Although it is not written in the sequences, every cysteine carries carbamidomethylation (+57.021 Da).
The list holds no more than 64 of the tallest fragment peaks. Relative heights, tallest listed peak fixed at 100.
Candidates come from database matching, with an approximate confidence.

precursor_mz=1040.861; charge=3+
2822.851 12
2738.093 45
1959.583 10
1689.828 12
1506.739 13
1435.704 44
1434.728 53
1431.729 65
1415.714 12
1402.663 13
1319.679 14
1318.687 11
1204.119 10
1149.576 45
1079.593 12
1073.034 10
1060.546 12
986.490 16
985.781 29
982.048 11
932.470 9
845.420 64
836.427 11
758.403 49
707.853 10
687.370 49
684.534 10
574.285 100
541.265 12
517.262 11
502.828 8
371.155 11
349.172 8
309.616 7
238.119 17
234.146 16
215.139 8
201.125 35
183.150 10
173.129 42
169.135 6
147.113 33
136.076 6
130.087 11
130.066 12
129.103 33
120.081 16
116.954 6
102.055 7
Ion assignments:
129.103,y1-H2O
130.087,y1-NH3
136.076,Imm-Y
147.113,y1
173.129,a2
201.125,b2
215.139,internal IT
234.146,y2
349.172,y3
371.155,internal PSAN(+0.98)
517.262,y5
541.265,internal PSAN(+0.98)GL
574.285,y6
687.370,y7
707.853,b13-NH3^2
758.403,y8
836.427,y17-H2O^2
845.420,y17^2
986.490,b19^2
1060.546,b9
1149.576,y11
1319.679,y13
1431.729,b13
1434.728,y14
1435.704,b28-NH3^2
1689.828,y17
Ranking:
  SITNPRYLDSLGNPSAN(+0.98)GLYDLALGPADSK - 90%
Mods: deamidation on N17; Chemical formula: C136H214N36O48; Theoretical neutral mass: 3119.5411 Da; Matched intensity: 72%; Bonds covered: 13 of 29; Taxon: Homo sapiens; Precursor neutral mass: 3119.561 Da

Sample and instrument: The biological source of the sample is Homo sapiens. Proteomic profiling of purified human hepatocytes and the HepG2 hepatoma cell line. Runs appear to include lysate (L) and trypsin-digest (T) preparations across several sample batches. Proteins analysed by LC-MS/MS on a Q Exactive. Recorded for this sample: method: Q Exactive, LC-MS/MS. Enzymatic digestion was performed using trypsin. Fragmentation: HCD.